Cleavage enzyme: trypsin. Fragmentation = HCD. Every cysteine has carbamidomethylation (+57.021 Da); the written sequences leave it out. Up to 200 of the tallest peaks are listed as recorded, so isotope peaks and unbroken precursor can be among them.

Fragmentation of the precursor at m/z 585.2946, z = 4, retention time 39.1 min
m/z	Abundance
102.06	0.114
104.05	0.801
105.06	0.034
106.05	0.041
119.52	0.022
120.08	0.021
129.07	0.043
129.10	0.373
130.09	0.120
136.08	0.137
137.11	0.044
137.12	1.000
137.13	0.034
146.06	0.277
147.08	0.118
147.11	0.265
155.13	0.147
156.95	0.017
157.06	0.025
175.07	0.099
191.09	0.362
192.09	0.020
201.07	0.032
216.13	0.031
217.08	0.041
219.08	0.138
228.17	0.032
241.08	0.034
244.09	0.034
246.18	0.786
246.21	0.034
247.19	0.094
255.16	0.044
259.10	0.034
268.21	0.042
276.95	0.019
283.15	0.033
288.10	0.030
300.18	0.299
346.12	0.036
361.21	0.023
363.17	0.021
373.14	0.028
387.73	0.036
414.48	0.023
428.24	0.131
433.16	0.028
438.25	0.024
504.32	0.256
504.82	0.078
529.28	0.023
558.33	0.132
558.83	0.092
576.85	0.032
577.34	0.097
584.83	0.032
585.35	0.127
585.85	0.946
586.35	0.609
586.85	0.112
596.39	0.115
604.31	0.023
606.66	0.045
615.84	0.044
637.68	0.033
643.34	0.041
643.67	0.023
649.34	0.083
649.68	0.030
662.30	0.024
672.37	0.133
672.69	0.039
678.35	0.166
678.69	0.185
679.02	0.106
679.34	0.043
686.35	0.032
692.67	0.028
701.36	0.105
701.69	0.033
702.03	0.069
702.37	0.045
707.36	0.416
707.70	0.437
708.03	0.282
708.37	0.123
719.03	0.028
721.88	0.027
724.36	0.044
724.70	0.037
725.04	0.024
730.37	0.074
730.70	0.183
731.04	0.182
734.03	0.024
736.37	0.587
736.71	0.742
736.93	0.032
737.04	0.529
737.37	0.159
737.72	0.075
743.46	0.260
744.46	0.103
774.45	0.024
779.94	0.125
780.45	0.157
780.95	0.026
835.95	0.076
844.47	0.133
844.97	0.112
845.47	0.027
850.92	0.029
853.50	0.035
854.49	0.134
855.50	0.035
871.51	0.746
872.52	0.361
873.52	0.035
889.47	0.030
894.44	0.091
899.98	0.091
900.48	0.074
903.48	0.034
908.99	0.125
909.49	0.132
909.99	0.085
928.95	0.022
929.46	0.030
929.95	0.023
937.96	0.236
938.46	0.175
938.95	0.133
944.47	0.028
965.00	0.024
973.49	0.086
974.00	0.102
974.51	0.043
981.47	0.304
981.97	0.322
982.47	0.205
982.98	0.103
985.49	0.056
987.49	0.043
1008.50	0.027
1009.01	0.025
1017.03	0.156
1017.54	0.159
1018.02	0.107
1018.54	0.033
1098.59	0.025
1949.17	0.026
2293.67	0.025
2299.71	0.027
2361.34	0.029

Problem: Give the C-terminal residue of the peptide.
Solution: Lysine, symbol K.

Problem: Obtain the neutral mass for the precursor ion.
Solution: 2337.149 Da; that is (m/z − 1.00728) times 4.

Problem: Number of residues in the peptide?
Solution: The peptide has 20 residues.

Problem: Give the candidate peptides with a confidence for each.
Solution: MSSSEEESKIDLLDRKEDVK
Conf.: secure, 99%

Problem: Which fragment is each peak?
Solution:
ion	m/z
y1 +K	147.11
y2 +V	246.18
y3 +D	361.21
y6 +RKE	774.45
y6 2+	387.73
y7 +D	889.47
y9 2+ +LL	558.33
y10 2+ +D	615.84
y13 2+ +SKI	779.94
y14 2+ +E	844.47
y15 2+ +E	908.99
y16 3+ +E	649.34
y17 2+ +S	1017.03
y17 3+	678.35
y18 3+ +S	707.36
y19 3+ +S	736.37
b2 +MS	219.08
y1-H2O	129.10
y1-NH3	130.09
y2-H2O	228.17
y14-NH3 2+	835.95
y15-H2O 2+	899.98
y16-NH3 2+	965.00
y17-NH3 2+	1008.50
b2-H2O	201.07
b3-H2O	288.10
a2	191.09
internal SEE	346.12
internal SSEE	433.16
internal DRKE	529.28
E immonium	102.06
M immonium	104.05
M immonium isotope	105.06
a2 isotope	192.09
y2 isotope	247.19
y9 2+ isotope	558.83
y16 3+ isotope	649.68
y17 3+ isotope	678.69
y17 3+ 2nd isotope	679.02
y18 3+ isotope	707.70
y18 3+ 2nd isotope	708.03
y18 3+ 3rd isotope	708.37
y19 3+ isotope	736.71
y19 3+ 2nd isotope	737.04
y19 3+ 3rd isotope	737.37
y13 2+ isotope	780.45
y13 2+ 2nd isotope	780.95
y14 2+ isotope	844.97
y14 2+ 2nd isotope	845.47
y15-H2O 2+ isotope	900.48
y15 2+ isotope	909.49
y15 2+ 2nd isotope	909.99
y17 2+ isotope	1017.54

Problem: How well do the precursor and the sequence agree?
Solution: Error +5.3 ppm vs. calculated m/z 585.2915.

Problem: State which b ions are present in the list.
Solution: b2.